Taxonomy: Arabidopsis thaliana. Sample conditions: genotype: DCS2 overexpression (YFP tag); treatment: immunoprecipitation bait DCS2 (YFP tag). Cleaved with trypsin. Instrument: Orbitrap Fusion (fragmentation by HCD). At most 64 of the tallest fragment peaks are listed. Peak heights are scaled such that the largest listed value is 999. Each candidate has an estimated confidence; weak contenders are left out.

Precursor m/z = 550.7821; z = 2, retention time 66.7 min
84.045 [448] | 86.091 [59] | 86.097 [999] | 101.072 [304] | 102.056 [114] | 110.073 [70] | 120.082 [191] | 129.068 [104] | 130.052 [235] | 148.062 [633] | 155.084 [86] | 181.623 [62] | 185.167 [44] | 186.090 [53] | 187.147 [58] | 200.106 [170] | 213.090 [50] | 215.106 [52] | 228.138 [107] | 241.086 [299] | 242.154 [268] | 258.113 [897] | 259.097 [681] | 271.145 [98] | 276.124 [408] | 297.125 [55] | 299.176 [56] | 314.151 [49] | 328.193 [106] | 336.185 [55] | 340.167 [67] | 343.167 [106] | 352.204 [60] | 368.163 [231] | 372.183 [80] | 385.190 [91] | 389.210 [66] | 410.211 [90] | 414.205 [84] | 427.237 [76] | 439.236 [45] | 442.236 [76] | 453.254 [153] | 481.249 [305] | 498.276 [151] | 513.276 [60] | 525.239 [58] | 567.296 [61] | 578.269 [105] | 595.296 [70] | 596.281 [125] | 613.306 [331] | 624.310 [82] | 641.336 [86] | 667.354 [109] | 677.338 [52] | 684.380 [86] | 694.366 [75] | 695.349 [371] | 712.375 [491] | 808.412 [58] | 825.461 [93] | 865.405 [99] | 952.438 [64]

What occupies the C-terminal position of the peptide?
Residue: glutamate (E).

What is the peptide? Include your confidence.
AGAANLDVIQE (0.99)

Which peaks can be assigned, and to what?
m/z 84.045: immonium E-18
m/z 86.097: immonium L/I
m/z 101.072: a2
m/z 102.056: immonium E
m/z 129.068: b2
m/z 130.052: y1-18
m/z 148.062: y1
m/z 186.090: int AN
m/z 200.106: b3
m/z 215.106: int DV
m/z 228.138: int NL
m/z 242.154: int IQ
m/z 258.113: y2-18
m/z 259.097: y2-17
m/z 271.145: b4
m/z 276.124: y2
m/z 299.176: int ANL
m/z 314.151: int GAAN
m/z 328.193: int LDV
m/z 343.167: int NLD
m/z 368.163: b5-17
m/z 372.183: y3-17
m/z 385.190: b5
m/z 389.210: y3
m/z 414.205: int ANLD
m/z 442.236: int NLDV
m/z 481.249: b6-17
m/z 498.276: b6
m/z 595.296: b7-18
m/z 596.281: b7-17
m/z 613.306: b7
m/z 684.380: a8
m/z 694.366: b8-18
m/z 695.349: b8-17
m/z 712.375: b8
m/z 825.461: b9

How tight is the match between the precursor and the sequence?
Since the calculated m/z is 550.7828, the error works out to -1.2 ppm.

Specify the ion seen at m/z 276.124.
m/z 276.124 is due to y2, that is, the last 2 residues (QE), charge 1+.